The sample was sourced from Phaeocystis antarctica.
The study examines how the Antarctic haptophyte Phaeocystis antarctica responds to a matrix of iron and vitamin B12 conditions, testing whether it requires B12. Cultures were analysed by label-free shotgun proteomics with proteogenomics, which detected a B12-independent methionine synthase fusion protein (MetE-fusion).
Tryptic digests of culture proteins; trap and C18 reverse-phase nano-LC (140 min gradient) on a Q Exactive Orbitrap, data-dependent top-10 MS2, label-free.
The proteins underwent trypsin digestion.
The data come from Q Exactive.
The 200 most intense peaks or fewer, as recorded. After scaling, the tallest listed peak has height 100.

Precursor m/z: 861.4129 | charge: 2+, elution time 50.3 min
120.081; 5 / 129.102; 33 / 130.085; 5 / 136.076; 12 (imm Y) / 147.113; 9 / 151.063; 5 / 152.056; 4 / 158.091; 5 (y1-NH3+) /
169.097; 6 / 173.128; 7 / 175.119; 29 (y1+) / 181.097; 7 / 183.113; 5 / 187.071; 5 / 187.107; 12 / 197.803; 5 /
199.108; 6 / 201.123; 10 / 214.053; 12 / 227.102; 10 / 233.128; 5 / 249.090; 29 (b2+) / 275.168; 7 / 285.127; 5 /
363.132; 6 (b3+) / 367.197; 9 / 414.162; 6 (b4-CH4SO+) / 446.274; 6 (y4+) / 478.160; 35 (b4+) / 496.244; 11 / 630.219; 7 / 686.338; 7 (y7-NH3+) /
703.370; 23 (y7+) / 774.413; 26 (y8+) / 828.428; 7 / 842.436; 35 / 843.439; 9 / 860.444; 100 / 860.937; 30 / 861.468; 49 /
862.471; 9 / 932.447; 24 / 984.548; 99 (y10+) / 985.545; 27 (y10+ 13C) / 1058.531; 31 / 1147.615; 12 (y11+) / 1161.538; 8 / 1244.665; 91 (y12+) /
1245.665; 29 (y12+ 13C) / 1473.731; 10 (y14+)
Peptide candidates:
1. TM[+15.9949]NDPYPLAGAEVATR (99%)
Mods: oxidation on M2
Calculated monoisotopic mass: 1720.8090 Da
Source protein: Uncharacterized protein (PANT1444_LOCUS10575, A0A7S0HII1)
Order taken from the database: T1-M2, P7-L8, G10-E12, V13-T15